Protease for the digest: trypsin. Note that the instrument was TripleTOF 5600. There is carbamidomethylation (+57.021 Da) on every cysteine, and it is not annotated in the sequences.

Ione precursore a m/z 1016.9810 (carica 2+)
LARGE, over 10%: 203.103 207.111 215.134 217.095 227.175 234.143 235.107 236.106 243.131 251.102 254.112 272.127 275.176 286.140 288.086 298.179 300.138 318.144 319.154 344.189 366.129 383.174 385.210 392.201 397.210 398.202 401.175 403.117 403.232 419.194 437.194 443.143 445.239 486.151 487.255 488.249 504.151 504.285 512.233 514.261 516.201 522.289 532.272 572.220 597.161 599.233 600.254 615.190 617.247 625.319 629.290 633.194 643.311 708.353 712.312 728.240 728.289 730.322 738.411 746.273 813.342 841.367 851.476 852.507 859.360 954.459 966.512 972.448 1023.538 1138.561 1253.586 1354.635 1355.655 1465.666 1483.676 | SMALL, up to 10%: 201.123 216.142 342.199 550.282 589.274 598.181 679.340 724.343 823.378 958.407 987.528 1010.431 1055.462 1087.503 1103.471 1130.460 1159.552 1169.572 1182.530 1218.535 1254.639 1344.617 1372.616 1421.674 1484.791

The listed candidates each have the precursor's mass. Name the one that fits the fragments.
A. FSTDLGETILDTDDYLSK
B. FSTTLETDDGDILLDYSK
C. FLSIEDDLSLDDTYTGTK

Candidate B.

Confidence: 99%
Ion assignments: 203.103 int TT; 207.111 a2; 217.095 b2-18; 227.175 int IL; 234.143 y2; 235.107 b2; 243.131 int LE; 251.102 int YS; 286.140 int GDI; 318.144 b3-18; 342.199 int DIL; 366.129 int DYS; 397.210 y3; 419.194 b4-18; 512.233 y4; 522.289 a5; 532.272 b5-18; 550.282 b5; 625.319 y5; 738.411 y6; 851.476 y7; 966.512 y8; 1010.431 b9; 1023.538 y9; 1138.561 y10; 1253.586 y11; 1354.635 y12; 1465.666 y13-18; 1483.676 y13